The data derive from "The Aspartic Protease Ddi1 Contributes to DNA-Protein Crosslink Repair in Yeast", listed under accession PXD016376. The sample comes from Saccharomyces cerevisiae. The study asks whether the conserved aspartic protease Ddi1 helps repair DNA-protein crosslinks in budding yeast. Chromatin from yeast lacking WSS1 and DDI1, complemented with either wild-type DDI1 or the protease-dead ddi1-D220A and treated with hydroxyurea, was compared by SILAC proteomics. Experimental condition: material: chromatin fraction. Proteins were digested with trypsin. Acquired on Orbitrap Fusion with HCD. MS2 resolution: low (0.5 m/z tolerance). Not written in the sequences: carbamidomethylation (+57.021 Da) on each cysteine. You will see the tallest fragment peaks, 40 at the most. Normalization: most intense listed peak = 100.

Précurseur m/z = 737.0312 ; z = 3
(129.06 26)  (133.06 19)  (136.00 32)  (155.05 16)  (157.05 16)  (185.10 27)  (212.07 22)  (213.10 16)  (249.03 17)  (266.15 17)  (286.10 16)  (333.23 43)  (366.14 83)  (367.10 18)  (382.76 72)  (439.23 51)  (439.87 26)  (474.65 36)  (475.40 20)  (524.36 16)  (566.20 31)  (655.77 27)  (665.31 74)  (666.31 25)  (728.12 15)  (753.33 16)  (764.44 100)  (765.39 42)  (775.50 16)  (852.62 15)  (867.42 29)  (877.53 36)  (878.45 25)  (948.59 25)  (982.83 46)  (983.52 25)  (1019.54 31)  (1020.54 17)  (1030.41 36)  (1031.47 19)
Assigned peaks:
- y(1), 155.05
- y(3), 366.14
- y(5), 524.36
- y(7), 753.33
- y(8), 867.42
- y(9), 1030.41
- b(5), 566.20
- b(6), 665.31
- b(6)^2+, 333.23
- b(7), 764.44
- b(7)^2+, 382.76
- b(8), 877.53
- b(8)^2+, 439.23
- b(9), 948.59
- b(9)^2+, 474.65
- b(10), 1019.54
- immonium Y, 136.00
- y(3) isotope, 367.10
- b(6) isotope, 666.31
- b(7) isotope, 765.39
- b(8) isotope, 878.45
- b(10) isotope, 1020.54
- y(9) isotope, 1031.47
Possible peptides:
* R[+10.0083]GDNIVVLAACYNNDGTPNK[+8.0142] - 99%
Modifications: a heavy SILAC label on R1 and a heavy SILAC label on K20
Precursor error: +0.2 ppm
Intensity explained: 70%
Bond coverage: 12 of 19
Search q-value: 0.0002
Protein match: Glutamine synthetase (GLN1, P32288)
Position in protein: 88-107
Species: Saccharomyces cerevisiae
Observed mass: 2208.072 Da